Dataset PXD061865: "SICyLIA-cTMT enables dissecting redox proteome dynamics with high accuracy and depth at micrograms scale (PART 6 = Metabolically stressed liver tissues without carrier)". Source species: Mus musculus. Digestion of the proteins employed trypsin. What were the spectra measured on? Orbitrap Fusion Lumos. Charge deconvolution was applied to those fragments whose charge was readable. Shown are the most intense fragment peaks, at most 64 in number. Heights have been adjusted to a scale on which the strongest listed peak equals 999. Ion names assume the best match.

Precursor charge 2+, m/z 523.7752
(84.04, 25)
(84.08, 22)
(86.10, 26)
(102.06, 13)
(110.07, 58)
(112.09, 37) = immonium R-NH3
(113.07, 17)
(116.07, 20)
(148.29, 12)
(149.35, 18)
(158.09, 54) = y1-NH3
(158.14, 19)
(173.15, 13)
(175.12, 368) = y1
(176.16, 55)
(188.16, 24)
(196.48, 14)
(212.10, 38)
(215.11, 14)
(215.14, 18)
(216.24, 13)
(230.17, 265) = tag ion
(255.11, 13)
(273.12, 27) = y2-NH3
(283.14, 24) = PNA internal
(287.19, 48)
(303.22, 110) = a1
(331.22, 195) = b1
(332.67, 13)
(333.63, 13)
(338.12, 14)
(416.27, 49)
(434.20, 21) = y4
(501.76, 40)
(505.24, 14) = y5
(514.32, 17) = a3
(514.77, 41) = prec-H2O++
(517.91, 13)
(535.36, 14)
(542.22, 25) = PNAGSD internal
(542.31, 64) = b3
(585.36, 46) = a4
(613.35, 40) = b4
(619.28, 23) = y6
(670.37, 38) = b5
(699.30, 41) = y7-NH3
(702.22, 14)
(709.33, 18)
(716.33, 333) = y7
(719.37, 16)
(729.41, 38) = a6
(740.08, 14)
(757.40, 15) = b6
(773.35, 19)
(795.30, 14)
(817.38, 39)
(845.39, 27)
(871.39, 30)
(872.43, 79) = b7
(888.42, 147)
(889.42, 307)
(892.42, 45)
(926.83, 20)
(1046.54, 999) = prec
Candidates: {"(+229.16)-TPNAGSDR": "99%"}
Mods: a TMT 6/10/11-plex tag on the N-terminus; Formula: C39[13C]4H72N13[15N]O16; Error: +0.3 ppm; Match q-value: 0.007; Protein match: E3 SUMO-protein ligase RanBP2 (Ranbp2, Q9ERU9); Protein positions: 1249-1256; Specificity: one end was not made by the enzyme; Order taken from the database: none